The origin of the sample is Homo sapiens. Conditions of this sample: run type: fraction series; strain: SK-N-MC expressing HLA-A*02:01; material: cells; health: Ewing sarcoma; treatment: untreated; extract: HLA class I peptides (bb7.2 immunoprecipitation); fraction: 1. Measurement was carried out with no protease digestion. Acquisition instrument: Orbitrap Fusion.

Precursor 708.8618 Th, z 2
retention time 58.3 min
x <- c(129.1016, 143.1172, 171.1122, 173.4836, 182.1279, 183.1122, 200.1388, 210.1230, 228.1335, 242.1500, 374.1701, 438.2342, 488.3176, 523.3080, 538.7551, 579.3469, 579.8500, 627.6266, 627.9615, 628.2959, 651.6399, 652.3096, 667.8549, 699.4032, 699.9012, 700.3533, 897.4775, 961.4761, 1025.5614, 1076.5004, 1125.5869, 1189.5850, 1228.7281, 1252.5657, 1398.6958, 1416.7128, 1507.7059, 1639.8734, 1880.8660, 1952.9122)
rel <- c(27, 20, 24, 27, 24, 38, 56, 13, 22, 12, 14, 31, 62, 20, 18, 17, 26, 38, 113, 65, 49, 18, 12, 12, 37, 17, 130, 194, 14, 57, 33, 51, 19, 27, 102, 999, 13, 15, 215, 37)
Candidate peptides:
#1 QVLDPNM(ox)DLRTV: 90%
PTMs: oxidation on M7; Formula: C59H101N17O21S; Precursor mass error: +0.8 ppm; Cleavages seen: 4 of 11; From protein: WD repeat-containing protein 48 (WDR48, Q8TAF3); Species: Homo sapiens; Precursor neutral mass: 1415.709 Da; Residues the ladder does not order: Q1-V2, P5-D8, L9-V12
Marked peaks:
mz,ion
200.1388,a2
210.1230,b2-H2O
228.1335,b2
438.2342,b4-H2O
488.3176,y4
538.7551,y9++
897.4775,y8-CH4SO
961.4761,y8
1076.5004,y9
1125.5869,y10-CH4SO
1189.5850,y10
1416.7128,parent